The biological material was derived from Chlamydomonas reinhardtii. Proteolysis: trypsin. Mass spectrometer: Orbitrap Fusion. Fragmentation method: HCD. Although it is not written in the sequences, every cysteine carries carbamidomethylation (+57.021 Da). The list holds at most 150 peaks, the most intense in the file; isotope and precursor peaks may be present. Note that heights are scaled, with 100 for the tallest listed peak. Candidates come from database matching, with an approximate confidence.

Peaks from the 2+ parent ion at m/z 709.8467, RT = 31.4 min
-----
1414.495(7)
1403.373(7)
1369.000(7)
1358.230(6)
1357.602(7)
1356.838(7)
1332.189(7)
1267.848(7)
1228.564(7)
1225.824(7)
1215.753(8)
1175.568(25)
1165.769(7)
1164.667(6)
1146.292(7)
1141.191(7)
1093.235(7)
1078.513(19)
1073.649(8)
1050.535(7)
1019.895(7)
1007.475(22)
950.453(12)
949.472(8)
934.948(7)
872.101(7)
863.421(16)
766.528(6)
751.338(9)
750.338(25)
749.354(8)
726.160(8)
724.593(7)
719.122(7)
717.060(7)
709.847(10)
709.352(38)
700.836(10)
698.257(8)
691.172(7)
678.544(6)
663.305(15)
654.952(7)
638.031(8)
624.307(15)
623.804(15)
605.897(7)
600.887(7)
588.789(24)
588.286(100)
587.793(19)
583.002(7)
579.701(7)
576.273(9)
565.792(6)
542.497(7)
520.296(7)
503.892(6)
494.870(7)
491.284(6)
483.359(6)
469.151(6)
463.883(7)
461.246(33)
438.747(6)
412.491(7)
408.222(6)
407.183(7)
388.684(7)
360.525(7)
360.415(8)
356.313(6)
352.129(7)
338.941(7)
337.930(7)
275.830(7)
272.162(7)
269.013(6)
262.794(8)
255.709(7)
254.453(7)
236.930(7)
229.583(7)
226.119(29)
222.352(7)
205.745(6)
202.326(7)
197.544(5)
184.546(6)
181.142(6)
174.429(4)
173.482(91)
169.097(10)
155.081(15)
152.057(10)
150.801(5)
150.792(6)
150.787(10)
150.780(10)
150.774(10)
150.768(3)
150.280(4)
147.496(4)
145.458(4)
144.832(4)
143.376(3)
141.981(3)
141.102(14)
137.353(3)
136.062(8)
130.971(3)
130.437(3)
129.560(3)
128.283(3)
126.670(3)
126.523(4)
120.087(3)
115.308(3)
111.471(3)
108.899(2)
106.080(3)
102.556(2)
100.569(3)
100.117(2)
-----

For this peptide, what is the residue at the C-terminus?
Arginine, symbol R.

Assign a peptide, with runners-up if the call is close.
{"ATAPAGSLSSN[Deamidated]GAGTR": 0.99}

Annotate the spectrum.
y(5) (461.25), y(6) (576.27), y(7) (663.31), y(8) (750.34), y(9) (863.42), y(10) (950.45), y(11) (1007.48), y(12) (1078.51), y(13) (1175.57), y(13)++ (588.29), y(14)++ (623.80), b(2)-H2O (155.08), b(3)-H2O (226.12), precursor-H2O++ (700.84), precursor++ (709.85), y(13)++ M+1 (588.79), y(14)++ M+1 (624.31), y(8) M+1 (751.34)

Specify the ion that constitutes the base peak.
Peak m/z 588.286 -> y(13)++: the last 13 residues (PAGSLSSNGAGTR), charge 2+.

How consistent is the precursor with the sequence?
A theoretical m/z of 709.8471 puts the error at -0.6 ppm.